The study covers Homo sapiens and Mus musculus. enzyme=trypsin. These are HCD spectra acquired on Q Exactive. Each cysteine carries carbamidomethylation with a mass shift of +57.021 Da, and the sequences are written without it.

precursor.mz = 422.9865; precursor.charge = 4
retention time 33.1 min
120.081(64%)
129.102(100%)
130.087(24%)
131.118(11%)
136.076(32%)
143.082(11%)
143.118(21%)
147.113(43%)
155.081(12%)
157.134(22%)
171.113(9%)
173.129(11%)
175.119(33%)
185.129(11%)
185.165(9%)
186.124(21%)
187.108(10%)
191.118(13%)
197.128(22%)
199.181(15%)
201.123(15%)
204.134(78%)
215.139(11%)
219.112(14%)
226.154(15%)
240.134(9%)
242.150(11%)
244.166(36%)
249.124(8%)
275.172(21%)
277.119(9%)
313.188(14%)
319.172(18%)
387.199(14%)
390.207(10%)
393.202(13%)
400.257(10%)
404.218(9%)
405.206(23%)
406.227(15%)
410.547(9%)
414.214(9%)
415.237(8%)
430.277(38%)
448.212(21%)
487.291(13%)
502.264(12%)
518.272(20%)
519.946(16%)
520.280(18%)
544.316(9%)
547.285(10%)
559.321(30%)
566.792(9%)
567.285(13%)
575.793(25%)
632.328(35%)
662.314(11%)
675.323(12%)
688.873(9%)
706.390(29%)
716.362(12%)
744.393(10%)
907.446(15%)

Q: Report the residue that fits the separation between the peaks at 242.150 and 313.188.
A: Between the peaks lies a gap of 71.038, matching alanine (A), for which the residue mass is 71.037.

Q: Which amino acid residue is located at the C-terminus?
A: It is lysine (K).

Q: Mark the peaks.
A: 129.102 = y1-H2O, 147.113 = y1, 244.166 = y2, 632.328 = y10²⁺, 136.076 = imm Y, 575.793 = y9²⁺, 130.087 = y1-NH3, 518.272 = y8²⁺, 520.280 = internal LDKY, 907.446 = y7, 226.154 = y2-H2O, 313.188 = b3, 567.285 = y9-NH3²⁺, 242.150 = b2, 744.393 = y6, 566.792 = y9-H2O²⁺, 688.873 = y11²⁺

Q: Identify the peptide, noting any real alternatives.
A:
- IQALLDKYNEEKPK: 99%
Likely also present: KEFPVDVEGSR/3 at m/z 421.55, with 175.119 = y1, 319.172 = y3, 448.212 = y4, 502.264 = b4, 547.285 = y5, 662.314 = y6, 716.362 = b6